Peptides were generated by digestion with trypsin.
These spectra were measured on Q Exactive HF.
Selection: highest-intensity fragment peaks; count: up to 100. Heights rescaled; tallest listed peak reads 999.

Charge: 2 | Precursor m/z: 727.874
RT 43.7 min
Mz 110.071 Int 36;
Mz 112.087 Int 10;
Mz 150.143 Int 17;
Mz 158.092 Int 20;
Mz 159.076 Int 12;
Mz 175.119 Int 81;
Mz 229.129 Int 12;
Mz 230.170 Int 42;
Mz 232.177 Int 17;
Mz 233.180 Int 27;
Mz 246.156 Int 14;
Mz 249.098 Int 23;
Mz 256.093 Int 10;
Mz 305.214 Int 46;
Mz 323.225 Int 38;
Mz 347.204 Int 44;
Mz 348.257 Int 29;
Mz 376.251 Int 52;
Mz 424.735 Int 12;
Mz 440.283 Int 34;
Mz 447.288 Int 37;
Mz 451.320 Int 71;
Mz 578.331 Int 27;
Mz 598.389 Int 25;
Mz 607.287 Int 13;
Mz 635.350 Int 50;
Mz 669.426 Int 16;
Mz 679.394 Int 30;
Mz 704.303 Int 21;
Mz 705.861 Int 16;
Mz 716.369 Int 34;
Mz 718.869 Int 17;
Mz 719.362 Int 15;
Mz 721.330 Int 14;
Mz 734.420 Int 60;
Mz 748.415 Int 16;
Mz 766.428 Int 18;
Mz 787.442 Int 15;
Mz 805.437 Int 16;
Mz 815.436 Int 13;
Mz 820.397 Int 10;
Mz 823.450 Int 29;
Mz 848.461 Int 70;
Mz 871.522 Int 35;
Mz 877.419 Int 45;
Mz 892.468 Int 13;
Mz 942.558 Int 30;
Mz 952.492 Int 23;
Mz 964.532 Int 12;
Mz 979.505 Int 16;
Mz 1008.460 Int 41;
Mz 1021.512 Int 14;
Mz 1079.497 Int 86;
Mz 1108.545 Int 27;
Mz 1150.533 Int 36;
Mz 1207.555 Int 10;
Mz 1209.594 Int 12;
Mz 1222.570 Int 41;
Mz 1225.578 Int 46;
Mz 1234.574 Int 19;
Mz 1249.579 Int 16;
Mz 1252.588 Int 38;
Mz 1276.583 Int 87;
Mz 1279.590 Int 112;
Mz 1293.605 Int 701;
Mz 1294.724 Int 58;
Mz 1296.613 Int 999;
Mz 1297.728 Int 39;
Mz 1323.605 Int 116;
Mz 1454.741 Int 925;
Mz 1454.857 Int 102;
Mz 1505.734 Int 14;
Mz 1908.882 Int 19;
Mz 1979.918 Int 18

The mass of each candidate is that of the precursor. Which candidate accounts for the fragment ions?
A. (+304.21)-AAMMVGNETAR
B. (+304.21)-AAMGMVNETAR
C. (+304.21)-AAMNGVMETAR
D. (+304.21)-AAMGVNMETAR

D, that is, (+304.21)-AAMGVNMETAR.

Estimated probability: 0.99
Ions assigned: imm(R-NH3) at 112.087 | y1-NH3 at 158.092 | y1 at 175.119 | y2-NH3 at 229.129 | y2 at 246.156 | cleaved tag at 305.214 | y3 at 347.204 | a1 at 348.257 | b1 at 376.251 | b2 at 447.288 | b3 at 578.331 | y5 at 607.287 | b4 at 635.350 | y6-NH3 at 704.303 | precursor-H2O 2+ at 718.869 | precursor-NH3 2+ at 719.362 | y6 at 721.330 | b5 at 734.420 | y7 at 820.397 | b6 at 848.461 | y8 at 877.419 | b7 at 979.505 | y9 at 1008.460 | y10 at 1079.497 | b8 at 1108.545 | b9 at 1209.594 | precursor at 1454.741